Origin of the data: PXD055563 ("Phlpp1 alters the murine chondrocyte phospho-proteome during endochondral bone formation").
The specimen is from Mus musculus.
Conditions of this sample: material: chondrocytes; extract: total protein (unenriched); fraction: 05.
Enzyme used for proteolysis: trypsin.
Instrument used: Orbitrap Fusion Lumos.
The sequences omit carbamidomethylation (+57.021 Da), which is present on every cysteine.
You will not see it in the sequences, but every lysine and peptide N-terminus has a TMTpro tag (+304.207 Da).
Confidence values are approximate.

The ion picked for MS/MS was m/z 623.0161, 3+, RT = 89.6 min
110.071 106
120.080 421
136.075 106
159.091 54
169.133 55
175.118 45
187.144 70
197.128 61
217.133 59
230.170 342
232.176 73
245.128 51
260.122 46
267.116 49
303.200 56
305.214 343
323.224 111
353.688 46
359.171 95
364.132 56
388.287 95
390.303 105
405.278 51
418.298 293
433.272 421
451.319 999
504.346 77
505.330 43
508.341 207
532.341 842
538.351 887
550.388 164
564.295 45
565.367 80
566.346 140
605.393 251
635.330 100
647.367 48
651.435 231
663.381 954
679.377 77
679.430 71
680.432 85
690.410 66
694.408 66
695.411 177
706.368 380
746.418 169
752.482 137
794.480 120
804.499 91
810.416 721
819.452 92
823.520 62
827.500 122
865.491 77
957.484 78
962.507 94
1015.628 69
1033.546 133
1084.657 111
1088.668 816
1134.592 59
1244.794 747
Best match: QVMM[Oxidation]FSATLSK, fairly high / QVM[Oxidation]MFSATLSK, very low
Calculated mass: 1866.0240 Da
Precursor error: +1.3 ppm
Organism: Mus musculus
Observed mass: 1866.026 Da
Assigned peaks (top candidate):
- imm(F), 120.080
- internal SAT, 260.122
- whole tag, 305.214
- a1, 405.278
- b1, 433.272
- y1, 451.319
- a2, 504.346
- b2, 532.341
- y2, 538.351
- y3, 651.435
- b3, 663.381
- b4-CH4SO, 746.418
- y4, 752.482
- b4, 810.416
- y5, 823.520
- b5, 957.484